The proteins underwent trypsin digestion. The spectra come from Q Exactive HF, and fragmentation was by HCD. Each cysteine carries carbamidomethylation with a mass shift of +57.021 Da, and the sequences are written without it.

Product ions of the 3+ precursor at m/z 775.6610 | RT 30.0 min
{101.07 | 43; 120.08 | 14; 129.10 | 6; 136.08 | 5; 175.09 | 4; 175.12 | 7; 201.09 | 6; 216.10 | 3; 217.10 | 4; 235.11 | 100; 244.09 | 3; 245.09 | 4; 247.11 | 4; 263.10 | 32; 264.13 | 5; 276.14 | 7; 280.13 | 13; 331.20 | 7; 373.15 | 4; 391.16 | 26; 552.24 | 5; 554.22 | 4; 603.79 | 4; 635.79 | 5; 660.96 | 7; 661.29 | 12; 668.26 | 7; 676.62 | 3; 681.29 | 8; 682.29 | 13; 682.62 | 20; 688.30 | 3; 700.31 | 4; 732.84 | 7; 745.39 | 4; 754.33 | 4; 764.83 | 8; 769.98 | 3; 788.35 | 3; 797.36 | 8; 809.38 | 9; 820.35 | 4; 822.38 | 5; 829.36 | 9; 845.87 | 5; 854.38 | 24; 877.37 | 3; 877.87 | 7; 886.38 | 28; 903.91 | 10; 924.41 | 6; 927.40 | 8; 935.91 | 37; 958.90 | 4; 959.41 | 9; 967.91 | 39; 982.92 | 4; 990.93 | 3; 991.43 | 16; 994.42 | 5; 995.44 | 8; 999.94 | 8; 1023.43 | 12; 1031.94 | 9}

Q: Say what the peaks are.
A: 175.12: y1, 552.24: y4, 681.29: y5, 809.38: y6, 924.41: y7, 995.44: y8, 635.79: y10++, 700.31: y11++, 764.83: y12++, 829.36: y13++, 886.38: y14++, 967.91: y15++, 1031.94: y16++, 688.30: y16+++, 263.10: b2, 391.16: b3, 554.22: b4, 668.26: b5, 745.39: y6-CH4SO, 603.79: y10-CH4SO++, 732.84: y12-CH4SO++, 797.36: y13-CH4SO++, 820.35: y13-H2O++, 854.38: y14-CH4SO++, 877.37: y14-H2O++, 877.87: y14-NH3++, 935.91: y15-CH4SO++, 958.90: y15-H2O++, 959.41: y15-NH3++, 999.94: y16-CH4SO++, 1023.43: y16-NH3++, 245.09: b2-H2O, 373.15: b3-H2O, 235.11: a2, 754.33: prec-CH4SO+++, 769.98: prec-NH3+++, 216.10: internal-NE-CO, 244.09: internal-NE, 276.14: internal-FQ, 101.07: Imm-Q, 120.08: Imm-F, 136.08: Imm-Y

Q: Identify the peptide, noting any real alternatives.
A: DFQYNEEEM(ox)KADKEEM(ox)TR - secure